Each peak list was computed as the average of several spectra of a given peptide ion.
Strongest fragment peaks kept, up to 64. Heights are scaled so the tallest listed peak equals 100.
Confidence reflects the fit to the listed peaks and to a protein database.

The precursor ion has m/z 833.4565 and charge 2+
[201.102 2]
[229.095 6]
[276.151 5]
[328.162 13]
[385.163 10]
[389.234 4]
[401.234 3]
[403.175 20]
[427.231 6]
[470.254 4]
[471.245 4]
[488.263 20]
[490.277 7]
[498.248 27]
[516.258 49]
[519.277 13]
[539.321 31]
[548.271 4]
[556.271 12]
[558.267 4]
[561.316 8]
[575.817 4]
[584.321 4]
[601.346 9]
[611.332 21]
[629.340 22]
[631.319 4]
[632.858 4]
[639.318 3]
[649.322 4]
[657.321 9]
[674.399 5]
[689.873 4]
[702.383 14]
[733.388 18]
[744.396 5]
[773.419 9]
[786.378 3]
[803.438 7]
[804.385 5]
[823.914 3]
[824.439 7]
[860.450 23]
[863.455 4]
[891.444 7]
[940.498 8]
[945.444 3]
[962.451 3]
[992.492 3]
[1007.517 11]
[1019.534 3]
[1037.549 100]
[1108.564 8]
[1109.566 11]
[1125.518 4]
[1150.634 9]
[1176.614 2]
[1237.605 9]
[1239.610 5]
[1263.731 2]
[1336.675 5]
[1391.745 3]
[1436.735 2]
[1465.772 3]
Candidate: SISDLIPHEIATIEK (confidence 99%)
Modifications: none; Elemental formula: C74H124N18O25; Monoisotopic mass: 1664.8985 Da; Order not shown by the fragments: S1-I2, E14-K15
Labelled peaks: 276.151 y2 +EK, 389.234 y3 +I, 490.277 y4 +T, 561.316 y5 +A, 674.399 y6 +I, 803.438 y7 +E, 940.498 y8 +H, 1037.549 y9 +P, 519.277 y9++, 1150.634 y10 +I, 575.817 y10++, 689.873 y12++ +DL, 1465.772 y13 +S, 733.388 y13++, 403.175 b4, 516.258 b5 +L, 629.340 b6 +I, 863.455 b8 +PH, 992.492 b9 +E, 1176.614 b11 +IA, 1019.534 y9-H2O, 385.163 b4-H2O, 498.248 b5-H2O, 611.332 b6-H2O, 488.263 a5, 601.346 a6, 824.439 precursor-H2O++, 548.271 int PHEIA, 649.322 int PHEIAT

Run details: Sample origin: Zea mays. The data were collected using CID fragmentation.